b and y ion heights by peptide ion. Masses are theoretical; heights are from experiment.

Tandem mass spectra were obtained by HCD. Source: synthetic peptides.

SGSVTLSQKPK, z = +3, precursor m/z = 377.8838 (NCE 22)
145.061, 62 b2 / 147.113, 13 y1 / 232.093, 15 b3 / 244.166, 21 y2 / 294.179, 11 y5(2+) /
350.721, 11 y6(2+) / 372.261, 10 y3 / 401.245, 71 y7(2+) / 432.209, 6 b5 / 450.779, 44 y8(2+) /
494.295, 100 y9(2+) / 500.319, 15 y4 / 522.806, 75 y10(2+) / 587.351, 76 y5 / 700.435, 28 y6 /
801.483, 41 y7

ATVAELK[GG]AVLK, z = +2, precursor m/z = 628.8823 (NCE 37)
147.113, 26 y1 / 173.092, 43 b2 / 260.197, 25 y2 / 272.160, 16 b3 / 343.198, 10 b4 /
359.265, 17 y3 / 393.266, 3 y6(2+) / 430.302, 44 y4 / 472.240, 4 b5 / 672.440, 46 y5 /
785.524, 57 y6 / 914.567, 57 y7 / 985.604, 100 y8 / 1084.672, 20 y9

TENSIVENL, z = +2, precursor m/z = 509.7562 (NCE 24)
132.102, 100 y1 / 231.098, 26 b2 / 246.145, 84 y2 / 375.187, 19 y3 / 432.173, 18 b4 /
474.256, 19 y4 / 545.257, 38 b5 / 644.325, 38 b6 / 773.368, 24 b7 / 887.411, 23 b8

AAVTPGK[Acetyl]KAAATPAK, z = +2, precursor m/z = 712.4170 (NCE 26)
143.081, 3 b2 / 147.113, 4 y1 / 242.150, 26 b3 / 315.203, 42 y3 / 343.198, 41 b4 /
416.250, 8 y4 / 541.322, 94 y11(2+) / 558.325, 2 y6 / 591.846, 75 y12(2+) / 629.362, 3 y7 /
641.380, 17 y13(2+) / 667.377, 4 b7 / 676.898, 3 y14(2+) / 757.457, 10 y8 / 866.509, 3 b9 /
984.584, 4 y10 / 1008.584, 3 b11 / 1081.636, 100 y11 / 1109.631, 20 b12 / 1182.684, 22 y12 /
1277.721, 4 b14

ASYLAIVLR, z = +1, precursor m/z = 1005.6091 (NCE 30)
175.119, 100 y1 / 288.203, 13 y2 / 322.140, 23 b3 / 435.224, 52 b4 / 506.261, 96 b5 /
619.345, 74 b6 / 718.413, 26 b7

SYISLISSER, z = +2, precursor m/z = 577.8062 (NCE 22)
175.119, 2 y1 / 251.103, 72 b2 / 304.162, 3 y2 / 364.187, 33 b3 / 391.194, 16 y3 /
451.219, 15 b4 / 452.759, 29 y8(2+) / 478.226, 54 y4 / 534.290, 2 y9(2+) / 564.303, 17 b5 /
591.310, 70 y5 / 677.387, 12 b6 / 704.394, 24 y6 / 764.419, 4 b7 / 791.426, 100 y7 /
904.510, 51 y8

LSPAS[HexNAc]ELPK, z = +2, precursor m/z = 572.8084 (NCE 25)
201.123, 26 b2 / 244.166, 3 y2 / 357.250, 3 y3 / 472.750, 100 y7(2+) / 516.266, 2 y8(2+) /
776.404, 2 y5 / 847.441, 2 y6 / 944.494, 42 y7 / 1031.526, 3 y8

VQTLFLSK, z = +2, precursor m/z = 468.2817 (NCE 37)
147.113, 28 y1 / 228.134, 38 b2 / 234.145, 100 y2 / 329.182, 5 b3 / 347.229, 60 y3 /
494.297, 55 y4 / 607.381, 19 y5 / 708.429, 43 y6 / 836.488, 7 y7

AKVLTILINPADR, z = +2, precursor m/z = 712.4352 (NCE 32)
175.119, 28 y1 / 200.139, 49 b2 / 290.146, 1 y2 / 299.208, 35 b3 / 370.257, 3 b7(2+) /
412.292, 18 b4 / 458.236, 20 y4 / 513.340, 10 b5 / 572.279, 34 y5 / 626.424, 10 b6 /
676.917, 3 y12(2+) / 685.363, 55 y6 / 739.508, 8 b7 / 798.447, 81 y7 / 852.592, 4 b8 /
911.531, 62 y8 / 1012.579, 100 y9 / 1125.663, 80 y10 / 1224.731, 49 y11

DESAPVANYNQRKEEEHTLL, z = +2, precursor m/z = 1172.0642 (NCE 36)
245.077, 100 b2 / 245.186, 3 y2 / 332.109, 75 b3 / 403.146, 22 b4 / 483.293, 26 y4 /
500.199, 21 b5 / 599.267, 8 b6 / 612.335, 7 y5 / 670.304, 8 b7 / 741.378, 4 y6 /
837.416, 5 y13(2+) / 870.420, 4 y7 / 872.934, 14 y14(2+) / 930.922, 3 b16(2+) / 947.411, 5 b9 /
970.995, 49 y16(2+) / 998.515, 7 y8 / 999.451, 32 b17(2+) / 1006.513, 10 y17(2+) / 1049.975, 32 b18(2+) /
1106.517, 15 b19(2+) / 1114.551, 10 y19(2+) / 1282.675, 5 y10 / 1396.718, 5 y11